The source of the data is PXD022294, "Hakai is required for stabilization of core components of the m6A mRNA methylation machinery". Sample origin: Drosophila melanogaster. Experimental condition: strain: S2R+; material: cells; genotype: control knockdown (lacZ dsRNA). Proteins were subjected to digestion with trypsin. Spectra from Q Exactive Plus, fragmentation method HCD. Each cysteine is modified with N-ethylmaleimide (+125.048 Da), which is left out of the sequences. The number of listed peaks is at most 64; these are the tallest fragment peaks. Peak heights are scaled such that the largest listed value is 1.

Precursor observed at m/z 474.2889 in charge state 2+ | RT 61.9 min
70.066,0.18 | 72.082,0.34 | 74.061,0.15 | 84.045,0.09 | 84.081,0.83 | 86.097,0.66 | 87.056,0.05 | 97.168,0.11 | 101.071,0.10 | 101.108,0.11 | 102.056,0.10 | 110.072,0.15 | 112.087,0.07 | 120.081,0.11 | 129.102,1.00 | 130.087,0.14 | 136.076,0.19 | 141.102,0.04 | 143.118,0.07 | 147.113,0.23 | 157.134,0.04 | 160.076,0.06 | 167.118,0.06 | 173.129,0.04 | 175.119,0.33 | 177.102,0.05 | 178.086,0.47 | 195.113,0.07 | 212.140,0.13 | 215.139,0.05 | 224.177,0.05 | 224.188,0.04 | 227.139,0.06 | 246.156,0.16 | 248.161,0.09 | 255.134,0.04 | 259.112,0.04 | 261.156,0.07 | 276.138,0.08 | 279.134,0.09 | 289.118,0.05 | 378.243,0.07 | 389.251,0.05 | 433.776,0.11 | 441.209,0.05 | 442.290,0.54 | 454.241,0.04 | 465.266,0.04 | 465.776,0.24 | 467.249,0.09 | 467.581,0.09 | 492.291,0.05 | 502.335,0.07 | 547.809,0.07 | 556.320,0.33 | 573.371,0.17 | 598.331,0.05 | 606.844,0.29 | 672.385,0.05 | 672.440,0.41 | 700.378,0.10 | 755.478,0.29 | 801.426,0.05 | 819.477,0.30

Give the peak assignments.
72.082 Imm-V, 74.061 Imm-T, 84.081 Imm-K-17, 86.097 Imm-L/I, 101.108 a1, 112.087 Imm-R-17, 175.119 y1, 212.140 b2-64, 259.112 b2-17, 276.138 b2, 389.251 y3, 442.290 p-64^2, 465.776 p-17^2, 502.335 y4, 573.371 y5, 672.440 y6, 755.478 y7-64, 819.477 y7

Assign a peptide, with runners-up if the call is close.
KM[+15.9949]VAITLR
Reliability: firm, 99%

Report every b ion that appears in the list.
b2.

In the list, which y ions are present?
y1, y3, y4, y5, y6 and y7.